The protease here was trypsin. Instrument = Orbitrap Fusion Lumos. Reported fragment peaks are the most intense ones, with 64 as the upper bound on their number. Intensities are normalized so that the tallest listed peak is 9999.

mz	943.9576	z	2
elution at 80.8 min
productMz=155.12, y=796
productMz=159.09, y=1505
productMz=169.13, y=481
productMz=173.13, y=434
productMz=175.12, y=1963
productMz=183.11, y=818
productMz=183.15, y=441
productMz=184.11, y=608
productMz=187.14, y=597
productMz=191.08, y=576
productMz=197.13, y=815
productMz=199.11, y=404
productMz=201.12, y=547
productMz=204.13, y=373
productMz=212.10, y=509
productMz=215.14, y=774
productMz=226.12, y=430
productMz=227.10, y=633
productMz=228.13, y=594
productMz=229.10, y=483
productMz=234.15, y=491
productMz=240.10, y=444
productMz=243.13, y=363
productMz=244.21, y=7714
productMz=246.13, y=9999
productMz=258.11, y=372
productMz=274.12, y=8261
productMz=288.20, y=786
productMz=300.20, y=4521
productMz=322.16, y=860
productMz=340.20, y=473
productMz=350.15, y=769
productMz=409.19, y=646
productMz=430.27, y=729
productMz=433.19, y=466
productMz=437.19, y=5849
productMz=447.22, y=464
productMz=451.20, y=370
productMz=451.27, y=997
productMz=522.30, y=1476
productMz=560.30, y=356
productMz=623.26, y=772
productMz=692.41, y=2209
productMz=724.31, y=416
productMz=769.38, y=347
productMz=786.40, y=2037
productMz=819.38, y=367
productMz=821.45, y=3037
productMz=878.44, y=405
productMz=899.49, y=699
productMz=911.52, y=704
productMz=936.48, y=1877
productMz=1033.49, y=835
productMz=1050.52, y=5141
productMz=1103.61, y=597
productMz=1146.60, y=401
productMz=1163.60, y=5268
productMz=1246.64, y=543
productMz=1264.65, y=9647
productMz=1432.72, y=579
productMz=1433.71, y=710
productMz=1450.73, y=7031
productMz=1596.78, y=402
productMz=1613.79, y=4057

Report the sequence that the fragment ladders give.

Precursor m/z 943.9576, charge 2+, neutral mass 1885.901 Da.

Start at 19.018 (water plus a proton) and follow the y series from the C-terminus:
y1 175.12: +156.10 = R
y2 288.20: +113.08 = L/I
y3 451.27: +163.07 = Y
y4 522.30: +71.03 = A
y6 692.41: +170.11 = a gap (could be A + V, or G + L/I, in either order)
y7 821.45: +129.04 = E
y8 936.48: +115.03 = D
y9 1050.52: +114.04 = N
y10 1163.60: +113.08 = L/I
y11 1264.65: +101.05 = T
y12 1450.73: +186.08 = W
y13 1613.79: +163.06 = Y
Beyond the last y ion, up to the whole peptide (MH+): 273.12 = a gap (could be C(+57.02) + L/I, or S + W, in either order)

b ions: N-terminus first, starting mass one proton (1.007):
b2 274.12: +273.11 = a gap (could be C(+57.02) + L/I, or S + W, in either order)
b3 437.19: +163.07 = Y
b4 623.26: +186.07 = W
b5 724.31: +101.05 = T

Sequence with mass gaps: [273.11 Da]YWTLNDE[170.11 Da]AYLR. L stands for leucine or isoleucine, which have the same mass.

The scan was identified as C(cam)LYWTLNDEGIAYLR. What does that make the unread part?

273.11: C(cam)L, 273.115 by calculation
170.11: GI, 170.106 by calculation
Peptide mass: 1885.903 Da (calculated).

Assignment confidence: 0.99
Peak identities: 159.09 -> imm W; 175.12 -> y1; 187.14 -> internal-TL-CO; 197.13 -> internal-TL-H2O; 215.14 -> internal-TL; 228.13 -> internal-LN; 246.13 -> a2; 274.12 -> b2; 288.20 -> y2; 322.16 -> internal-YW-CO; 350.15 -> internal-YW; 409.19 -> a3; 433.19 -> internal-YWT-H2O; 437.19 -> b3; 451.20 -> internal-YWT; 451.27 -> y3; 522.30 -> y4; 623.26 -> b4; 692.41 -> y6; 724.31 -> b5; 819.38 -> b6-H2O; 821.45 -> y7; 936.48 -> y8; 1033.49 -> y9-NH3; 1050.52 -> y9; 1163.60 -> y10; 1246.64 -> y11-H2O; 1264.65 -> y11; 1432.72 -> y12-H2O; 1433.71 -> y12-NH3; 1450.73 -> y12; 1596.78 -> y13-NH3; 1613.79 -> y13